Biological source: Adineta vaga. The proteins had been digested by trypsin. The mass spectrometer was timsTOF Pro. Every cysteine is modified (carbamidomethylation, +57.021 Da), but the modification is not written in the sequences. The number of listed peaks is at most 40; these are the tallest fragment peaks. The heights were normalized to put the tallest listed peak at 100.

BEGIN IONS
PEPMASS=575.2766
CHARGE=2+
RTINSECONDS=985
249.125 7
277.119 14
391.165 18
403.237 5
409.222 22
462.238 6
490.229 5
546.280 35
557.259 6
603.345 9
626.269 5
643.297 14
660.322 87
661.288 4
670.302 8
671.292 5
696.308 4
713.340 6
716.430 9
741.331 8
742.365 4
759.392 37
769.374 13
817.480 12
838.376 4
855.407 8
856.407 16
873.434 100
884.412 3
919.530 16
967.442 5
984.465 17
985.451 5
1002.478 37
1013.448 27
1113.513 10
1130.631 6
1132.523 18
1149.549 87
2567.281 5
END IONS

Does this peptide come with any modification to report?
Nope.

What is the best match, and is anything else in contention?
  FENVNHFSR (confidence 0.99)

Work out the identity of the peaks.
- a2, 249.125
- b2, 277.119
- b3, 391.165
- y3, 409.222
- a4, 462.238
- b4, 490.229
- y4, 546.280
- y5-NH3, 643.297
- y5, 660.322
- a6, 713.340
- b6, 741.331
- y6-NH3, 742.365
- y6, 759.392
- y7-NH3, 856.407
- y7, 873.434
- y8-H2O, 984.465
- y8-NH3, 985.451
- y8, 1002.478
- p, 1149.549